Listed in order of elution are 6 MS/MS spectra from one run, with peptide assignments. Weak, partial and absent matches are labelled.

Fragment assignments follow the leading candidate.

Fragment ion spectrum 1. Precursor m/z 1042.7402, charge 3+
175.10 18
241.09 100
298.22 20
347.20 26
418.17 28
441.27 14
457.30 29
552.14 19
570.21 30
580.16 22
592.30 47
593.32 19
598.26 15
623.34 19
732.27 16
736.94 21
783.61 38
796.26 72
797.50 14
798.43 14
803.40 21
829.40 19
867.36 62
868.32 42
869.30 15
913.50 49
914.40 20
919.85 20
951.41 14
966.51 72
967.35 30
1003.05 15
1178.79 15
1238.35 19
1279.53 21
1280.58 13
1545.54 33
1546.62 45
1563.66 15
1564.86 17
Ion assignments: no ion series assigned
Proposed peptides: no confident match

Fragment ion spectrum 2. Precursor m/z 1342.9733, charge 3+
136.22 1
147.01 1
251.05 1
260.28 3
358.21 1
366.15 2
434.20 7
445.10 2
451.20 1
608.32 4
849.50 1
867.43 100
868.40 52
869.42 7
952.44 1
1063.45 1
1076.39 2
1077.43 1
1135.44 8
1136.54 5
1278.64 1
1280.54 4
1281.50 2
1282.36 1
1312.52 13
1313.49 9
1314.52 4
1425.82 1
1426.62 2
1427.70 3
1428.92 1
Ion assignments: no ion series assigned
Proposed peptides: no peptide assigned

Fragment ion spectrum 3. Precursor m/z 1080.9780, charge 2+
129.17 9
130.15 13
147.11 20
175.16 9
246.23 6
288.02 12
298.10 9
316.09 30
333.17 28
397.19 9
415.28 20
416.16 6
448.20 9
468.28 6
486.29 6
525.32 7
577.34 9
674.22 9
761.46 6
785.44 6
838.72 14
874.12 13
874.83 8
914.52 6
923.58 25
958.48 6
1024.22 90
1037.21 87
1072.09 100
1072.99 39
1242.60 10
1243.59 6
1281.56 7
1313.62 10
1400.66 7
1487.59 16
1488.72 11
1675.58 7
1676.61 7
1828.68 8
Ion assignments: no ion series assigned
Proposed peptides: unidentified

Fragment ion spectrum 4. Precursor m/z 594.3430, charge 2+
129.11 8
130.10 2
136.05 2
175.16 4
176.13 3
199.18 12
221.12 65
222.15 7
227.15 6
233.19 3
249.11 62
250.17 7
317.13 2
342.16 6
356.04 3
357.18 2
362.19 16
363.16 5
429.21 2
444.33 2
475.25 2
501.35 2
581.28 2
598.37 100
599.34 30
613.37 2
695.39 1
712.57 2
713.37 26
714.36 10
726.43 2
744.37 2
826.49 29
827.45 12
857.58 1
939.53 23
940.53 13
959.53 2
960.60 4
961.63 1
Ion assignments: no ion series assigned
Proposed peptides: unidentified

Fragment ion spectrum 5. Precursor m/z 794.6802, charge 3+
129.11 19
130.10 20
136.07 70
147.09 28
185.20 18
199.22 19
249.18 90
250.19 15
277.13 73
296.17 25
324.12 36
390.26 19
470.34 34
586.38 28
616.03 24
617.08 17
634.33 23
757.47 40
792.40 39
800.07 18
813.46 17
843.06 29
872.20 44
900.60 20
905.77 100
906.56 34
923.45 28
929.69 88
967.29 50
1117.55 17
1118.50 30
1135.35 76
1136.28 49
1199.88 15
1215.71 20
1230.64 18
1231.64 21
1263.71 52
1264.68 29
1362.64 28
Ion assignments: no ion series assigned
Proposed peptides: unidentified

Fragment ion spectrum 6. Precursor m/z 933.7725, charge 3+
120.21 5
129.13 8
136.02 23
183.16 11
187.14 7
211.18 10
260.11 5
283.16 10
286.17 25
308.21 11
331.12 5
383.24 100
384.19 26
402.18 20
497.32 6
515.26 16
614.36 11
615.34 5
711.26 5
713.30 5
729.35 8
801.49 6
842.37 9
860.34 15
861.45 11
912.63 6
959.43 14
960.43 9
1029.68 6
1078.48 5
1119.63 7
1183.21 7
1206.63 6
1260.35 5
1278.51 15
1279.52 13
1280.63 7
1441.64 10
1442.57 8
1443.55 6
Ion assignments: no ion series assigned
Proposed peptides: unknown

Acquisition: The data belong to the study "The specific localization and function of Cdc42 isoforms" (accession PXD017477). The sample analysed here came from Homo sapiens. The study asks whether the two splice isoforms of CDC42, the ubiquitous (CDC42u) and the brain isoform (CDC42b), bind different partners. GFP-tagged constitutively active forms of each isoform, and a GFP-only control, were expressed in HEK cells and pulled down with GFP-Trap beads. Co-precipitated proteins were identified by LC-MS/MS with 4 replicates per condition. The sample: strain: HEK; material: cell lysate; extract: GFP-Trap immunoprecipitation, on-bead trypsin/LysC digest; time: 2 days after transfection. Enzyme: trypsin. Acquisition: HCD on Orbitrap Fusion. The fragment scans are low resolution (about ±0.5 m/z).